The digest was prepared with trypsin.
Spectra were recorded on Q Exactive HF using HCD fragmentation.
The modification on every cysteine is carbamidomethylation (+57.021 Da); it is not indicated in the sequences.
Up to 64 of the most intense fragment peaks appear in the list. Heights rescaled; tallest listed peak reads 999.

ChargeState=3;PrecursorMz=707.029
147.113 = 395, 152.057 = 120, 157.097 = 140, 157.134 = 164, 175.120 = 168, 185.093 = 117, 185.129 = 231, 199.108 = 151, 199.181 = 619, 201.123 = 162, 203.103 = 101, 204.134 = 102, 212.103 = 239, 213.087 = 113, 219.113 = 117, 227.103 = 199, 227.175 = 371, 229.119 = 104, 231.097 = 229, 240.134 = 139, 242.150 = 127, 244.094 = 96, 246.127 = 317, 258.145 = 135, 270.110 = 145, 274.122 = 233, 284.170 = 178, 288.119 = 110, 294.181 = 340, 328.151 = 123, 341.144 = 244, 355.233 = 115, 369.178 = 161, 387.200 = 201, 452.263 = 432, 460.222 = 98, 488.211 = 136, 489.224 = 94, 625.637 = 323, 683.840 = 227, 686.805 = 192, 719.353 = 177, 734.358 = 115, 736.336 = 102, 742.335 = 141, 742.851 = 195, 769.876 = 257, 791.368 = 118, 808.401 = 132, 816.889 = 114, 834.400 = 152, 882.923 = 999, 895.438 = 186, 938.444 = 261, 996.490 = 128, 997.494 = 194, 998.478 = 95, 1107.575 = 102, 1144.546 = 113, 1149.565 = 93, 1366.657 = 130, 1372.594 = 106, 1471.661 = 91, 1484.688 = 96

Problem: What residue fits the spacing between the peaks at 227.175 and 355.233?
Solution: Gap 128.058: glutamine (Q), residue mass 128.059.

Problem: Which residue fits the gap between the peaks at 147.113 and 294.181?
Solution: Difference 147.068, in line with phenylalanine (F) (residue mass 147.068).

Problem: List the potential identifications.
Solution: LLQPETASGDVNRSEEVFK (99%)

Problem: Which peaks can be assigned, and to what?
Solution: 147.113 (y1), 294.181 (y2), 1107.575 (y9), 1366.657 (y12), 683.840 (y12^2+), 719.353 (y13^2+), 769.876 (y14^2+), 834.400 (y15^2+), 882.923 (y16^2+), 227.175 (b2), 355.233 (b3), 938.444 (y17-17^2+), 199.181 (a2), 328.151 (PET internal)
Probably co-isolated: VGTEVFPNEFTSGNGQPAHK, charge 3, m/z 706.01; its peaks: 157.097 (b2), 258.145 (b3), 284.170 (y2), 452.263 (y4), 808.401 (y8), 895.438 (y9), 996.490 (y10)